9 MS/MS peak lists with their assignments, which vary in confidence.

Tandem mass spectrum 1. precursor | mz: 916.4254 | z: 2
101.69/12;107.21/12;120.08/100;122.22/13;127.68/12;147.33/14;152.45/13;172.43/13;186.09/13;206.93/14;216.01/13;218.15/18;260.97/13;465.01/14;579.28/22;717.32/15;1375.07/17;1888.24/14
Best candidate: SAFGELEQYEVM[Oxidation]VDAK (60%)
Marked peaks: 218.15 y2, 579.28 y5, 120.08 immonium F

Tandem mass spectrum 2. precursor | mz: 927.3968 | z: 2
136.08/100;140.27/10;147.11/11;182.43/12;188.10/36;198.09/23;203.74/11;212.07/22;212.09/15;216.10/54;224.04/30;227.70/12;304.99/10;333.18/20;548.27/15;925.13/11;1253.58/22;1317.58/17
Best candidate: NTYGTGC[+71.0371]FM[+15.9949]LMNTGEK (60%); NTYGTGC[+71.0371]FMLM[+15.9949]NTGEK (30%)
Marked peaks, assuming the first: 147.11 y1, 333.18 y3, 548.27 y5, 1317.58 y11, 216.10 b2, 198.09 b2-18, 188.10 a2, 136.08 immonium Y

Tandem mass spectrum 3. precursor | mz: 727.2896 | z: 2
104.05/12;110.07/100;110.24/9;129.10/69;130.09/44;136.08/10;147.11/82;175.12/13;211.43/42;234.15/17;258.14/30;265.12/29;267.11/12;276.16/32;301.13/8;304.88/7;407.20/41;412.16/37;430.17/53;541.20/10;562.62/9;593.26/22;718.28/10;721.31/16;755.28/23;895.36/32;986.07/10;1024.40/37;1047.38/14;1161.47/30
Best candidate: EYHEC[+71.0371]QADMEK (90%)
Marked peaks: 147.11 y1, 276.16 y2, 407.20 y3, 593.26 y5, 721.31 y6, 895.36 y7, 1024.40 y8, 1161.47 y9, 430.17 b3, 1047.38 b8, 129.10 y1-18, 130.09 y1-17, 258.14 y2-18, 412.16 b3-18, 541.20 b4-18, 265.12 a2, 718.28 prec-18^2, 267.11 int. HE, 301.13 int. YH, 104.05 immonium M, 110.07 immonium H, 136.08 immonium Y

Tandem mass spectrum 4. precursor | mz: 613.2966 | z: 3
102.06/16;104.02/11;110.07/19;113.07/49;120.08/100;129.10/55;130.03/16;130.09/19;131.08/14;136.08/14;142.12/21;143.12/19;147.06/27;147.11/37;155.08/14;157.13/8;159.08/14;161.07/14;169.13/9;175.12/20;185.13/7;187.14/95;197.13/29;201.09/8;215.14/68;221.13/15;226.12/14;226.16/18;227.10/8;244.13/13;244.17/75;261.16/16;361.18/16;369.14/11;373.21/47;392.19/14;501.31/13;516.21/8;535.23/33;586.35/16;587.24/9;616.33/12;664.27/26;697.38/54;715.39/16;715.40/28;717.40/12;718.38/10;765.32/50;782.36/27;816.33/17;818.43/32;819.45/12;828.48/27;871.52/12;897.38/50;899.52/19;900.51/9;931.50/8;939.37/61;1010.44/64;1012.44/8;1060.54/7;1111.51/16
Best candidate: MRVNITLAC[+71.0371]TEC[+71.0371]GER (90%)
Marked peaks: 175.12 y1, 361.18 y3, 535.23 y4, 664.27 y5, 765.32 y6, 939.37 y7, 715.39 b6, 828.48 b7, 697.38 b6-18, 102.06 immonium E

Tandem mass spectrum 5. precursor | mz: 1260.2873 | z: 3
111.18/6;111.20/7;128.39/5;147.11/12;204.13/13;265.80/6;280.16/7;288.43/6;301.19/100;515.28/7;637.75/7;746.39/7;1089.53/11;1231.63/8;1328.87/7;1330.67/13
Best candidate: IEDGAFIGC[+71.0371]NSNLVAPVTVGEGAYVAAGSTVTEDVPGK (60%)
Marked peaks: 147.11 y1, 204.13 y2, 301.19 y3, 515.28 y5, 1231.63 y13, 1330.67 y14

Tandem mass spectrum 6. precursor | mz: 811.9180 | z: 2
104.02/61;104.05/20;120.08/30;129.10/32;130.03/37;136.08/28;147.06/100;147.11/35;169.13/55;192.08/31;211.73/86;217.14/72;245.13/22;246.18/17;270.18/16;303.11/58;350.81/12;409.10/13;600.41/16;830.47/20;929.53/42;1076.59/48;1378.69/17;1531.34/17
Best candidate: IMC[+71.0371]QFVDDIQIVK (90%)
Marked peaks: 147.11 y1, 246.18 y2, 600.41 y5, 830.47 y7, 929.53 y8, 1076.59 y9, 1378.69 y11, 245.13 b2, 129.10 y1-18, 217.14 a2, 104.05 immonium M, 120.08 immonium F

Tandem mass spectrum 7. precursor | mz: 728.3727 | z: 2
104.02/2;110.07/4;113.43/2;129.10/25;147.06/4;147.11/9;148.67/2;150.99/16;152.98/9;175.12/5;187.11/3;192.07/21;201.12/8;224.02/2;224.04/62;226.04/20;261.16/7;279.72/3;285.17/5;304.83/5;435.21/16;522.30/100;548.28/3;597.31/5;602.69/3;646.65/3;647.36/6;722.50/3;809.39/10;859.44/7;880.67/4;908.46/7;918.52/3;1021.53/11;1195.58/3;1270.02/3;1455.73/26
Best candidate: AGRTPNPDVLC[+71.0371]NK (90%)
Marked peaks: 147.11 y1, 261.16 y2, 435.21 y3, 548.28 y4, 647.36 y5, 859.44 y7, 285.17 b3, 597.31 b6, 809.39 b8, 908.46 b9, 1021.53 b10, 1195.58 b11, 129.10 y1-18

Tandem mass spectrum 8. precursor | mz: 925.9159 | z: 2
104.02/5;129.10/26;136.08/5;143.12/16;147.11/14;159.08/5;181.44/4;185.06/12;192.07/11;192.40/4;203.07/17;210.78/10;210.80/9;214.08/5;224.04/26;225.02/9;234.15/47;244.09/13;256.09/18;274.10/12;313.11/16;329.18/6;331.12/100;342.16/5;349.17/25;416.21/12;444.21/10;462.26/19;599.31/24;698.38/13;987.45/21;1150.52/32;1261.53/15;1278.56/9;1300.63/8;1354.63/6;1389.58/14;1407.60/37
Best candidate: DSAGIEQYC[+71.0371]DVHIDSK (90%)
Marked peaks: 147.11 y1, 234.15 y2, 349.17 y3, 462.26 y4, 599.31 y5, 698.38 y6, 987.45 y8, 1150.52 y9, 1278.56 y10, 1407.60 y11, 203.07 b2, 274.10 b3, 331.12 b4, 444.21 b5, 1389.58 b12, 129.10 y1-18, 1261.53 y10-17, 185.06 b2-18, 256.09 b3-18, 313.11 b4-18, 416.21 a5, 159.08 int. SA, 329.18 int. SAGI, 136.08 immonium Y

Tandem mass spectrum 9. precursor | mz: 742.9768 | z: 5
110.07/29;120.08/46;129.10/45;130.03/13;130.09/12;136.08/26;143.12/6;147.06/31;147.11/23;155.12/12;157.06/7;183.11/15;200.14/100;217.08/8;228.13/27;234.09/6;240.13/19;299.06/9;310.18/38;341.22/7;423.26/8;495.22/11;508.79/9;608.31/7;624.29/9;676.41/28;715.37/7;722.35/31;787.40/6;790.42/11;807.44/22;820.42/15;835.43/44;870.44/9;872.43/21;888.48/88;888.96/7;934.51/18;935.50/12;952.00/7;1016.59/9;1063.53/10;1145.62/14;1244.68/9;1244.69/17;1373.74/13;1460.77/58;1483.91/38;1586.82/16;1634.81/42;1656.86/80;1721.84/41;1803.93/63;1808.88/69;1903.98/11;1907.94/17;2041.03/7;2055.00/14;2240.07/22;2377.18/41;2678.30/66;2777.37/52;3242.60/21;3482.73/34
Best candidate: NLLEHDIVVGMIHNAFVSSC[+71.0371]SEVEKPDGPVLYK (90%)
Marked peaks: 147.11 y1, 310.18 y2, 423.26 y3, 676.41 y6, 888.48 y8, 1016.59 y9, 508.79 y9^2, 1145.62 y10, 1244.69 y11, 1373.74 y12, 1460.77 y13, 1634.81 y14, 1721.84 y15, 1808.88 y16, 1907.94 y17, 2055.00 y18, 1063.53 y19^2, 2240.07 y20, 2377.18 y21, 2678.30 y24, 2777.37 y25, 228.13 b2, 341.22 b3, 722.35 b6, 835.43 b7, 934.51 b8, 1656.86 b15, 1803.93 b16, 952.00 b17^2, 129.10 y1-18, 130.09 y1-17, 820.42 b15-17^2, 200.14 a2, 807.44 a7, 217.08 int. SE, 495.22 int. LEHD, 110.07 immonium H, 120.08 immonium F, 136.08 immonium Y

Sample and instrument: Organism of origin: Bacillus subtilis subsp. subtilis str. 168. B. subtilis 168 cells crosslinked in cell with DSSO or untreated, lysed, native size-exclusion co-fractionation, trypsin digestion, C18 cleanup; label-free LC-MS/MS on Q Exactive HF with Ultimate 3000, 90 min gradient; MaxQuant peak lists. Digested with trypsin.